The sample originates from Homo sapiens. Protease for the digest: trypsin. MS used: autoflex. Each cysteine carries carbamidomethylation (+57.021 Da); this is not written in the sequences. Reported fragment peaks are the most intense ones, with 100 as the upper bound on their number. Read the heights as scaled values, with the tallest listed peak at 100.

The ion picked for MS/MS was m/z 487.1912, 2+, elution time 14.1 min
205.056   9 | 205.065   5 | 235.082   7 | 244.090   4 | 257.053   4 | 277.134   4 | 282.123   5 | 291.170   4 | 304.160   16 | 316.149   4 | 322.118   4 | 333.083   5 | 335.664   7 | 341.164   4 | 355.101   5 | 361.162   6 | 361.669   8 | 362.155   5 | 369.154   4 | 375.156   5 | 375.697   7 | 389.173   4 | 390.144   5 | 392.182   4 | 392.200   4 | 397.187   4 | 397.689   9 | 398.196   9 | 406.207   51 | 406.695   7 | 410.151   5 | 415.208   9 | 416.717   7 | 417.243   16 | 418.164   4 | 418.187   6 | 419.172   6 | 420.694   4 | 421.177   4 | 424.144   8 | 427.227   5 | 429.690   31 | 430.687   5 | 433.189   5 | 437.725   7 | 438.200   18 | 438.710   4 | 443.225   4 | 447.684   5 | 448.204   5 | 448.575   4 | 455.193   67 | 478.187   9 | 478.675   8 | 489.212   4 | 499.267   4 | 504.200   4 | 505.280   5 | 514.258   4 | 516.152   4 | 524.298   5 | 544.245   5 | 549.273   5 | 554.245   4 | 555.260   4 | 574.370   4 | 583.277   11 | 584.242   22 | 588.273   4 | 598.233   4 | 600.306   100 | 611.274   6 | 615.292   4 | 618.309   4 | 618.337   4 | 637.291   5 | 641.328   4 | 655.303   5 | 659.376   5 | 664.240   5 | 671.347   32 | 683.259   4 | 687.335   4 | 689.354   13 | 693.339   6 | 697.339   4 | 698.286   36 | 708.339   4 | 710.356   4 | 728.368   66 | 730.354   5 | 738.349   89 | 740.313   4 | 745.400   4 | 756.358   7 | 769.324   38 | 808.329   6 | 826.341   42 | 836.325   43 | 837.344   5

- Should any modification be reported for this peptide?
  Yes, it is modified: oxidation on M1 and phosphorylation on S5.

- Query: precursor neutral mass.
  Computed: 972.368 Da. Method: (m/z − 1.00728) × 2.

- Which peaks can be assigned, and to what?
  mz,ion
304.160,y2
417.243,y3
584.242,y4
698.286,y5
769.324,y6
826.341,y7
205.065,b2
390.144,b4
600.306,y5-H3PO4
671.347,y6-H3PO4
728.368,y7-H3PO4
808.329,y7-H2O
438.200,precursor-H3PO4^2+
455.193,precursor-CH4SO^2+
478.187,precursor-H2O^2+
478.675,precursor-NH3^2+

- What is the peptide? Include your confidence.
  M[Oxidation]GANS[Phospho]LER
Estimated confidence: near certain, 99%

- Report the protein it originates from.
  Heterogeneous nuclear ribonucleoprotein M (HNRNPM, P52272), residues 571 to 578.

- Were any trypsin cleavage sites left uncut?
  No.

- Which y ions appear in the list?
  y2, y3, y4, y5, y6 and y7.

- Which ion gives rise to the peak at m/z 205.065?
  The ion b2 accounts for m/z 205.065: the first 2 residues (MG), charge 1+.